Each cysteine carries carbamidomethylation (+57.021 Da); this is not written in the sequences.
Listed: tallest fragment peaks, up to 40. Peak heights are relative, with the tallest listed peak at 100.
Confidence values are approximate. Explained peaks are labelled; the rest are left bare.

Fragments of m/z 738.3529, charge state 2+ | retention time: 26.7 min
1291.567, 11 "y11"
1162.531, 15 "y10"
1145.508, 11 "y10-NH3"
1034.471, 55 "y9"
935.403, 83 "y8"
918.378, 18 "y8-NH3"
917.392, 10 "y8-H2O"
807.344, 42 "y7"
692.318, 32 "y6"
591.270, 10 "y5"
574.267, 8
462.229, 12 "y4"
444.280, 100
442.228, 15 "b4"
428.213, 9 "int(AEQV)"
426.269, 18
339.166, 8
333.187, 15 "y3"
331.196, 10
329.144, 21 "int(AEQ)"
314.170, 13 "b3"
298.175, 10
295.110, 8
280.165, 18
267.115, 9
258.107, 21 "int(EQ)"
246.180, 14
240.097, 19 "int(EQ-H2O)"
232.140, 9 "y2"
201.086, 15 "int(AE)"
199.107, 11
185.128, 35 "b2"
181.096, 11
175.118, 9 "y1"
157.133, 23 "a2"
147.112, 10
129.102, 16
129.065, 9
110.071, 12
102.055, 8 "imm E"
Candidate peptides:
1) IAEQVQDTEETGR, 99%
Mods: none | Formula: C59H98N18O26 | Monoisotopic mass: 1474.6900 Da | Intensity explained: 65% | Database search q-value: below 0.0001 | Source protein: MMS19 nucleotide excision repair protein (MMS19, A0A671TTN8) | Residues: 631-643 | Neutral mass: 1474.691 Da | Residues the ladder does not order: I1-A2

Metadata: The sample was sourced from Sparus aurata. enzyme=trypsin. Mass spectrometer: Q Exactive.